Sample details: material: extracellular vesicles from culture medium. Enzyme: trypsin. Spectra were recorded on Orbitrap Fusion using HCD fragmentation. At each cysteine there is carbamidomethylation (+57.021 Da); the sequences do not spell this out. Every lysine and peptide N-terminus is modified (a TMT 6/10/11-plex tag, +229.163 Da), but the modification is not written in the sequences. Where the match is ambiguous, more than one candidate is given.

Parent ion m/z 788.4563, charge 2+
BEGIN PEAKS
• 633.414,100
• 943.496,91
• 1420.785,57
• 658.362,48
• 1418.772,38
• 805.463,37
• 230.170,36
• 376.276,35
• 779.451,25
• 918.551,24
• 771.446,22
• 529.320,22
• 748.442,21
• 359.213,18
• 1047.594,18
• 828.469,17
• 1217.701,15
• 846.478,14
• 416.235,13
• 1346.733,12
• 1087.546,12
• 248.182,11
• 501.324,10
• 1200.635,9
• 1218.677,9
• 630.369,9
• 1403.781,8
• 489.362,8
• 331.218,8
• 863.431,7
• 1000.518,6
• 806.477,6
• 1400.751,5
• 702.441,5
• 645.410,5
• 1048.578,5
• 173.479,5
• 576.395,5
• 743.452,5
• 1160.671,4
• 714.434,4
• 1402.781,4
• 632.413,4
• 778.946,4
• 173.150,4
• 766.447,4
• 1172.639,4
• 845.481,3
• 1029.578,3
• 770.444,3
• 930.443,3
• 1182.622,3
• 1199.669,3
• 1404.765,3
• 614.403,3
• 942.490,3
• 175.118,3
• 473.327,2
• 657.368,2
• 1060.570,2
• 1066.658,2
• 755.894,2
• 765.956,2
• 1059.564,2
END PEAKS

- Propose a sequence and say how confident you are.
  EGLELGN[+0.9840]GSIK
Match confidence: 99%

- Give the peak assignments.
  m/z 230.170: intact tag
m/z 331.218: a1
m/z 359.213: b1
m/z 376.276: y1
m/z 416.235: b2
m/z 489.362: y2
m/z 501.324: a3
m/z 529.320: b3
m/z 576.395: y3
m/z 630.369: a4
m/z 633.414: y4
m/z 658.362: b4
m/z 743.452: a5
m/z 748.442: y5
m/z 771.446: b5
m/z 779.451: precursor-H2O²⁺
m/z 805.463: y6
m/z 828.469: b6
m/z 918.551: y7
m/z 943.496: b7
m/z 1000.518: b8
m/z 1029.578: y8-H2O
m/z 1047.594: y8
m/z 1087.546: b9
m/z 1160.671: y9
m/z 1172.639: a10
m/z 1182.622: b10-H2O
m/z 1200.635: b10
m/z 1217.701: y10

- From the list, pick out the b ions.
  b1, b2, b3, b4, b5, b6, b7, b8, b9 and b10.

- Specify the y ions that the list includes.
  y1, y2, y3, y4, y5, y6, y7, y8, y9 and y10.

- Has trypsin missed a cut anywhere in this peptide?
  Count: 0.